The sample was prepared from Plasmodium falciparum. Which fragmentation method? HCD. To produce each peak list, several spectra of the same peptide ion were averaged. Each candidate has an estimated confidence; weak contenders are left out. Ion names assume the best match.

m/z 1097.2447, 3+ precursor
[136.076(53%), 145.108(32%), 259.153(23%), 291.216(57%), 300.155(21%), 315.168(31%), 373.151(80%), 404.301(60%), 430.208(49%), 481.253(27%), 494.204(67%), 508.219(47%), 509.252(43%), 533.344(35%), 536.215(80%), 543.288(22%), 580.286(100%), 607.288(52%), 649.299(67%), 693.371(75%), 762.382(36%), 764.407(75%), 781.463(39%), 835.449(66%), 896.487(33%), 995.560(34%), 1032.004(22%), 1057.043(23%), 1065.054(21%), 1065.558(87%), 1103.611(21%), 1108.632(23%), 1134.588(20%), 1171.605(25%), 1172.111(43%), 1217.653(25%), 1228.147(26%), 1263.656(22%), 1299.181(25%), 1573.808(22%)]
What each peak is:
| m/z | ion |
|---|---|
| 580.286 | b(4) |
| 693.371 | b(5) |
| 764.407 | b(6) |
| 835.449 | b(7) |
| 404.301 | y(2) |
| 291.216 | y(1) |
| 136.076 | imm. Y |
| 1172.111 | y(19)++ iso1 |
| 509.252 | b(3) |
| 533.344 | y(3) |
| 145.108 | intact tag |
| 481.253 | a(3) |
| 1228.147 | y(20)++ |
| 1171.605 | y(19)++ |
| 1299.181 | y(22)++ |
| 259.153 | b(1) |
| 1573.808 | b(13) |
| 1263.656 | y(21)++ |
| 1103.611 | y(8) |
| 300.155 | LGE internal |
| 1134.588 | b(10) |
Leading candidate: (itraq4)-NSYALAALGEIYYLGNESIGIERDEIK(itraq4)
Estimated confidence: very strong, 99%
Mods: an iTRAQ 4-plex tag on the N-terminus and an iTRAQ 4-plex tag on K27
Elemental formula: C142[13C]6H233N35[15N]2O47
Calculated mass: 3288.7122 Da
Intensity explained: 51%
Residues whose order the peaks leave open: S2-Y3, G9-E10, I11-Y13, L14-I19, G20-D24